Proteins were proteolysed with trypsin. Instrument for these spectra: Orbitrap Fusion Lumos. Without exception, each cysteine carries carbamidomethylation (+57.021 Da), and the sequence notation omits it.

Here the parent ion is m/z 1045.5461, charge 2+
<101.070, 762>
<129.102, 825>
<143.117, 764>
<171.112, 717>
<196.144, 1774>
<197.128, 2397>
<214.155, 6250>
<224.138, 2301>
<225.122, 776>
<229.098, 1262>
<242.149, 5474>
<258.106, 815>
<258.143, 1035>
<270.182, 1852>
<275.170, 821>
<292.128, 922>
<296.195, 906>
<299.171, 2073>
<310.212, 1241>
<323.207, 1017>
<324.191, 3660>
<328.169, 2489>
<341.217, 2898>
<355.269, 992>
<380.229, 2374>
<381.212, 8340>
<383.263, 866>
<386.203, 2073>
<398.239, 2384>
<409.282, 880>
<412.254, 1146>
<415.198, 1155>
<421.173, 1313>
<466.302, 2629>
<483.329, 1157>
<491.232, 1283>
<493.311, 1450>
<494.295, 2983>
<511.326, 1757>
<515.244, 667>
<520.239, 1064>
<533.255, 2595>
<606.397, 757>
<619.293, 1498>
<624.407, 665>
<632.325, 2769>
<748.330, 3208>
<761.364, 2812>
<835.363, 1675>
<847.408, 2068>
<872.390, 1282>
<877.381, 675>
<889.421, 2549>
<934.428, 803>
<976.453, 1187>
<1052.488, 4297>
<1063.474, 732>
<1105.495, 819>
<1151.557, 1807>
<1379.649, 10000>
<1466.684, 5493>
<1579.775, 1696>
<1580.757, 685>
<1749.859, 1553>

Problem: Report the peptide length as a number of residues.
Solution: 18 residues.

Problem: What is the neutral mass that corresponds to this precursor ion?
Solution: The calculation (m/z − 1.00728) × 2 returns 2089.078 Da.

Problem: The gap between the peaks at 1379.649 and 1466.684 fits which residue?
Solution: The step is 87.035; serine (S) has residue mass 87.032 and matches it.

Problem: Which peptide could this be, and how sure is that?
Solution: QLVGLLSPMVYQEVEEQK
How sure: secure, 99%

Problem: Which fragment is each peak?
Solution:
101.070 a1+
129.102 y1-H2O+
143.117 internal GL-CO
171.112 internal GL
214.155 a2+
224.138 b2-H2O+
225.122 b2-NH3+
229.098 internal PM
242.149 b2+
258.106 internal QE
258.143 y2-NH3+
270.182 internal LVG
275.170 y2+
292.128 internal YQ
323.207 b3-H2O+
324.191 b3-NH3+
328.169 internal PMV
341.217 b3+
380.229 b4-H2O+
381.212 b4-NH3+
383.263 internal LVGL
386.203 y3-H2O+
398.239 b4+
415.198 internal SPMV
421.173 internal YQE
483.329 a5+
491.232 internal PMVY
493.311 b5-H2O+
494.295 b5-NH3+
511.326 b5+
515.244 y4-H2O+
520.239 internal VYQE
533.255 y4+
606.397 b6-H2O+
619.293 internal PMVYQ
624.407 b6+
632.325 y5+
748.330 internal PMVYQE
761.364 y6+
872.390 y7-NH3+
889.421 y7+
1052.488 y8+
1151.557 y9+
1379.649 y11+
1466.684 y12+
1579.775 y13+
1749.859 y15+